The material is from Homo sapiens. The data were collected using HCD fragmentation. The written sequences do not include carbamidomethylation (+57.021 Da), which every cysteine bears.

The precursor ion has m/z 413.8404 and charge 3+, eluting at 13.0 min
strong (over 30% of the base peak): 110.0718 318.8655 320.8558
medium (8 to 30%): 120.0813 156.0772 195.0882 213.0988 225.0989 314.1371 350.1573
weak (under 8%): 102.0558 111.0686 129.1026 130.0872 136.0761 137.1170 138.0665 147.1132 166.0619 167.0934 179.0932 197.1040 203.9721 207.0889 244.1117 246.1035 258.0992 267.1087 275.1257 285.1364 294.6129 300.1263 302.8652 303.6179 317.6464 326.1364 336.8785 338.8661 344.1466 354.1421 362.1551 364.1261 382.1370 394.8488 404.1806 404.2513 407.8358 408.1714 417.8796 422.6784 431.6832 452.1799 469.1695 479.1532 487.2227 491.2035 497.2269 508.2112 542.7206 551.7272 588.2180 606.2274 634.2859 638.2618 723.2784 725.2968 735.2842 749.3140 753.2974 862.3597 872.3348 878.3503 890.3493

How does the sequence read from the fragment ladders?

The precursor at m/z 413.8404, charge 3+, has a neutral mass of 1238.499 Da.

Series: y; read from: C-terminus; start: water plus a proton (19.018):
y1 156.0772: +137.0594 = H
y2 213.0988: +57.0216 = G
y3 350.1573: +137.0585 = H
y5 634.2859: +284.1286 = a mass that would fit F + H
y6 749.3140: +115.0281 = D
y7 878.3503: +129.0363 = E
Whole peptide (MH+) minus the last y ion: 361.16 = a stretch of undetermined residues

b ions read from the N-terminal end; the starting point is a proton (1.007):
b2 225.0989: +224.0916 = a mass that would fit H + S
b3 362.1551: +137.0562 = H
b4 491.2035: +129.0484 = E
b5 606.2274: +115.0239 = D
b6 753.2974: +147.0700 = F
b7 890.3493: +137.0519 = H
The last b ion falls 331.15 short of MH+ minus water, which corresponds to a stretch of undetermined residues

These singly charged ions give only part of the sequence: {224.0916}HEDFHHGH.

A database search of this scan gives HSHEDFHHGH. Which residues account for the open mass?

Gap 224.0916 -> HS (224.091)
The peptide's calculated mass is 1238.497 Da.

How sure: 99%
Fragment ions:
m/z 156.0772: y1
m/z 213.0988: y2
m/z 350.1573: y3
m/z 244.1117: y4²⁺
m/z 634.2859: y5
m/z 317.6464: y5²⁺
m/z 749.3140: y6
m/z 878.3503: y7
m/z 508.2112: y8²⁺
m/z 551.7272: y9²⁺
m/z 225.0989: b2
m/z 362.1551: b3
m/z 491.2035: b4
m/z 246.1035: b4²⁺
m/z 606.2274: b5
m/z 303.6179: b5²⁺
m/z 753.2974: b6
m/z 890.3493: b7
m/z 542.7206: b9²⁺
m/z 138.0665: y1-H2O
m/z 195.0882: y2-H2O
m/z 207.0889: b2-H2O
m/z 344.1466: b3-H2O
m/z 588.2180: b5-H2O
m/z 294.6129: b5-H2O²⁺
m/z 735.2842: b6-H2O
m/z 197.1040: a2
m/z 725.2968: a6
m/z 862.3597: a7
m/z 407.8358: precursor-H2O³⁺
m/z 267.1087: HE internal
m/z 275.1257: HH internal
m/z 285.1364: FH internal
m/z 354.1421: SHE internal
m/z 364.1261: HED-H2O internal
m/z 382.1370: HED internal
m/z 469.1695: SHED internal
m/z 102.0558: imm(E)
m/z 110.0718: imm(H)
m/z 120.0813: imm(F)
m/z 408.1714: precursor-H2O³⁺ 13C